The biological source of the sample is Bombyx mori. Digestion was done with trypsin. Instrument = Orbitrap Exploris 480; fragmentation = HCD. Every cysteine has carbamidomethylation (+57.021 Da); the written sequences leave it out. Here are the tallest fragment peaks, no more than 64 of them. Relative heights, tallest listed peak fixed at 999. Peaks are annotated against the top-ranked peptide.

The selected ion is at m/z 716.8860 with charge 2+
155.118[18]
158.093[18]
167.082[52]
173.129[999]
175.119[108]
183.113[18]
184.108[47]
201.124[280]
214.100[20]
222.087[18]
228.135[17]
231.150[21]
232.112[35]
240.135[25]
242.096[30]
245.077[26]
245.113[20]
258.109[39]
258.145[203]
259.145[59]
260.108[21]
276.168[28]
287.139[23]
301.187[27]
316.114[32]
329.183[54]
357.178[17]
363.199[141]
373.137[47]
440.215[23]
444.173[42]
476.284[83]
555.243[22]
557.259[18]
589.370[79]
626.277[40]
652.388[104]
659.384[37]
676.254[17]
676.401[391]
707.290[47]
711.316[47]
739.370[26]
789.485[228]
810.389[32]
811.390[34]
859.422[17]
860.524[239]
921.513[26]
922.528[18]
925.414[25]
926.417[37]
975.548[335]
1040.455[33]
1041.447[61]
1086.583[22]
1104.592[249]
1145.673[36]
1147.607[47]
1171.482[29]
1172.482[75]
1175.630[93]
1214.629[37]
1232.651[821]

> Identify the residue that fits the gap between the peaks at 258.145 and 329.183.
Delta = 71.038; match: alanine (A) (residue mass 71.037).

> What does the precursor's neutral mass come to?
Neutral mass: 1431.757 Da; formula: (m/z − 1.00728) × 2.

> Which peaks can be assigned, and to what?
- 175.119: y1
- 276.168: y2
- 363.199: y3
- 476.284: y4
- 589.370: y5
- 676.401: y6
- 789.485: y7
- 860.524: y8
- 975.548: y9
- 1104.592: y10
- 1175.630: y11
- 1232.651: y12
- 201.124: b2
- 258.145: b3
- 329.183: b4
- 158.093: y1-NH3
- 1086.583: y10-H2O
- 183.113: b2-H2O
- 240.135: b3-H2O
- 440.215: b5-H2O
- 555.243: b6-H2O
- 626.277: b7-H2O
- 739.370: b8-H2O
- 173.129: a2
- 301.187: a4
- 228.135: int VGA
- 245.077: int ED
- 258.109: int GAE
- 316.114: int AED
- 357.178: int VGAE
- 373.137: int GAED

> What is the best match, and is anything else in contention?
TVGAEDAISLISTR
Assignment confidence: 99%
Looks chimeric with: QMMDDVEM[Oxidation]M[Oxidation]IR (2+), giving b2 260.108, y5 711.316, y6 810.389, y7 925.414, y9 1171.482